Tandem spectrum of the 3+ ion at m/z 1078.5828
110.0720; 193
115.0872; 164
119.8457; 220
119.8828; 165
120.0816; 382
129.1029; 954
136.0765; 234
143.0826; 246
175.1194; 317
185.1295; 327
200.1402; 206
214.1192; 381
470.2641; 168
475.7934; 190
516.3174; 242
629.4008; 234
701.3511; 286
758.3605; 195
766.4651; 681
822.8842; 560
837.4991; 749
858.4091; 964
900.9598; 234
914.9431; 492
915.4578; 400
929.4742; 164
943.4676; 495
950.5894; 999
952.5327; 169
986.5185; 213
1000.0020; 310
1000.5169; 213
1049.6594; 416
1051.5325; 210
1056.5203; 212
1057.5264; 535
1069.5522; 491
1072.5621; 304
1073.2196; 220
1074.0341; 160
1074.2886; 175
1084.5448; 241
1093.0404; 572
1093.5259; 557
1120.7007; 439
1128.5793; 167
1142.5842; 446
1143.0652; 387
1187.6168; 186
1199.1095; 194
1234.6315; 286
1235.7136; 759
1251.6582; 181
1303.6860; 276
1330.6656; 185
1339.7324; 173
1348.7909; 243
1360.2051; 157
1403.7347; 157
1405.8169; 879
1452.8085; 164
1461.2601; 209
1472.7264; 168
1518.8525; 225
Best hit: AKLDSADNRLMDNAEALGLDAVLAHIEVLR
Estimated confidence: almost certain
Modified residues: none | Mass error: +12.1 ppm | Source protein: Type I secretion outer membrane protein, TolC family (DVU_1013, Q72DB6) | Stretches of unproven order: A1-K2, A6-D7, N8-D12, N13-A14, E27-L29
Interpreted peaks:
110.0720; 193 imm. H
115.0872; 164 ?
119.8457; 220 ?
119.8828; 165 ?
120.0816; 382 ?
129.1029; 954 ?
136.0765; 234 ?
143.0826; 246 ?
175.1194; 317 y1
185.1295; 327 internal-AL
200.1402; 206 b2
214.1192; 381 ?
470.2641; 168 ?
475.7934; 190 y8++
516.3174; 242 y4
629.4008; 234 y5
701.3511; 286 b7
758.3605; 195 b14++
766.4651; 681 y6
822.8842; 560 b15++
837.4991; 749 y7
858.4091; 964 b16++
900.9598; 234 ?
914.9431; 492 b17++
915.4578; 400 ?
929.4742; 164 ?
943.4676; 495 b18++
950.5894; 999 y8
952.5327; 169 y18++
986.5185; 213 ?
1000.0020; 310 b19++
1000.5169; 213 ?
1049.6594; 416 y9
1051.5325; 210 ?
1056.5203; 212 ?
1057.5264; 535 b20++
1069.5522; 491 ?
1072.5621; 304 prec-H2O+++
1073.2196; 220 ?
1074.0341; 160 ?
1074.2886; 175 ?
1084.5448; 241 ?
1093.0404; 572 b21++
1093.5259; 557 ?
1120.7007; 439 y10
1128.5793; 167 ?
1142.5842; 446 b22++
1143.0652; 387 ?
1187.6168; 186 ?
1199.1095; 194 b23++
1234.6315; 286 b24++
1235.7136; 759 y11
1251.6582; 181 ?
1303.6860; 276 ?
1330.6656; 185 b12
1339.7324; 173 ?
1348.7909; 243 y12
1360.2051; 157 y25++
1403.7347; 157 y26++
1405.8169; 879 y13
1452.8085; 164 ?
1461.2601; 209 y27++
1472.7264; 168 ?
1518.8525; 225 ?

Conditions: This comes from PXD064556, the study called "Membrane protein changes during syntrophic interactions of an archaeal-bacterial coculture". The study covers Nitratidesulfovibrio vulgaris str. Hildenborough and Methanococcus maripaludis S2. Recorded for this sample: material: whole cells; medium: CCMA medium, anaerobic, 37 °C; time: stationary phase. Protein digestion was performed with trypsin. Acquired on Orbitrap Exploris 480 with HCD.